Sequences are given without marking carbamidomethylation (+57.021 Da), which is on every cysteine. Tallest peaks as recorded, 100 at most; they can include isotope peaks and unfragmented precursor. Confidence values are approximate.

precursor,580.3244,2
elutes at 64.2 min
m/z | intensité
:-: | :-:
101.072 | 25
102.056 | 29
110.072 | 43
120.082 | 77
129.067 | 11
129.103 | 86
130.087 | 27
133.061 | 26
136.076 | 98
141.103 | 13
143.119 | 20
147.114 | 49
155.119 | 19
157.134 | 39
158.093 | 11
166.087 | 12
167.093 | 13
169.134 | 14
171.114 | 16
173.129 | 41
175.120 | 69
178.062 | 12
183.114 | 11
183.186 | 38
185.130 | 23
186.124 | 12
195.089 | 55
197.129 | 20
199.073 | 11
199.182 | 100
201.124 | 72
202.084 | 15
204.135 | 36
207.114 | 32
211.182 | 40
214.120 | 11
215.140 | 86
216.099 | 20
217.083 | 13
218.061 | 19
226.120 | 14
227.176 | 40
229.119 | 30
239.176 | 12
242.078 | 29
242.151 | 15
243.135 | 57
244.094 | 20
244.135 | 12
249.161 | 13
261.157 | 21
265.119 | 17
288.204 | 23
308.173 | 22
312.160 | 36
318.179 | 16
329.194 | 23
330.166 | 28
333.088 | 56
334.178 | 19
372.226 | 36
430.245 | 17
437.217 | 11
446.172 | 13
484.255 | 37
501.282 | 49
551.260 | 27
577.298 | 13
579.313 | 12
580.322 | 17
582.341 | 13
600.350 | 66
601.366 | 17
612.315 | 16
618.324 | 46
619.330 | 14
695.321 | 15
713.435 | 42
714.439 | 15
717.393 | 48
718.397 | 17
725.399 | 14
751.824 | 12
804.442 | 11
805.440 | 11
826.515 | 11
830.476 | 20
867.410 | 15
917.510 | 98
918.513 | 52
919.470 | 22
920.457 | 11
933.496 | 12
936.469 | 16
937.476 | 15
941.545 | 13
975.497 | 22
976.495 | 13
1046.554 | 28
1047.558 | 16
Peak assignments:
ion	m/z
immonium E	102.06
y1-17	158.09
y1	175.12
a2	215.14
b2	243.14
y2	288.20
b3-18	312.16
b3	330.17
precursor^2+	580.32
y5	618.32
y5 13C	619.33
y6	717.39
y6 13C	718.40
y7	830.48
y8	917.51
y8 13C	918.51
y9	1046.55
y9 13C	1047.56
Interpretation: IESLVNSEIR
Confidence: 99%
Modifications: none
Theoretical neutral mass: 1158.6245 Da
Precursor mass error: +8.4 ppm
Precursor neutral mass: 1158.634 Da

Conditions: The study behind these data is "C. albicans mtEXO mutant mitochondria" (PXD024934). The analysed material came from Candida albicans. Sample details: material: isolated mitochondria; extract: FASP trypsin digest. Protease: trypsin. MS/MS on LTQ Orbitrap Elite, fragmentation by HCD.